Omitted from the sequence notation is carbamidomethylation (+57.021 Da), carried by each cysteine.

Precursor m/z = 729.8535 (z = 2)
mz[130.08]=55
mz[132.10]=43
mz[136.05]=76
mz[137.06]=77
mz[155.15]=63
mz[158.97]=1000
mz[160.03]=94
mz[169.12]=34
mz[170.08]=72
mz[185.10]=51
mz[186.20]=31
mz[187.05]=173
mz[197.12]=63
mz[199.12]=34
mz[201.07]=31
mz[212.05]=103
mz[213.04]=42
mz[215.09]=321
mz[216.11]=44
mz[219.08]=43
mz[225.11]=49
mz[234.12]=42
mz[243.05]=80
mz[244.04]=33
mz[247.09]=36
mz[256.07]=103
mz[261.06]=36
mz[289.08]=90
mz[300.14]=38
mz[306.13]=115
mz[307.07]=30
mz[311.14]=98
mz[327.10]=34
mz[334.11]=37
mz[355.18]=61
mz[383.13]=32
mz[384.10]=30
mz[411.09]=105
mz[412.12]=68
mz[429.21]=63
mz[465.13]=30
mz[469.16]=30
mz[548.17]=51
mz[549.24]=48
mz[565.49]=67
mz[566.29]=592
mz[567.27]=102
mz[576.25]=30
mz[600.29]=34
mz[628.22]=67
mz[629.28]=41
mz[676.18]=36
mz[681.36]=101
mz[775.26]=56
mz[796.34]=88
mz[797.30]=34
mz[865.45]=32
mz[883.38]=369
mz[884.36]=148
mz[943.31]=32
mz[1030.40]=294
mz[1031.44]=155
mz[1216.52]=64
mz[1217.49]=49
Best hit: ELWFSDDPNVTK(+8.01)
Confidence in the match: secure, 99%
Formula: C60[13C]6H95N13[15N]2O22 | Share of listed intensity explained: 64% | Order taken from the database: E1-L2
What each peak is: y1-H2O = 137.06 | y1 = 155.15 | immonium W = 158.97 | a2 = 215.09 | b2-H2O = 225.11 | b2 = 243.05 | y2 = 256.07 | y3 = 355.18 | b3-H2O = 411.09 | b3 = 429.21 | y4 = 469.16 | y5 = 566.29 | y5+i = 567.27 | b4 = 576.25 | y6 = 681.36 | y7 = 796.34 | y7+i = 797.30 | y8 = 883.38 | y8+i = 884.36 | y9 = 1030.40 | y9+i = 1031.44 | y10 = 1216.52 | y10+i = 1217.49

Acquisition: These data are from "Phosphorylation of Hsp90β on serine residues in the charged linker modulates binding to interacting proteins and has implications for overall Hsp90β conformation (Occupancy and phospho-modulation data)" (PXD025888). The sample comes from Homo sapiens. The instrument in this experiment was Orbitrap Fusion. Fragment masses are of low resolution, good to about 0.5 m/z.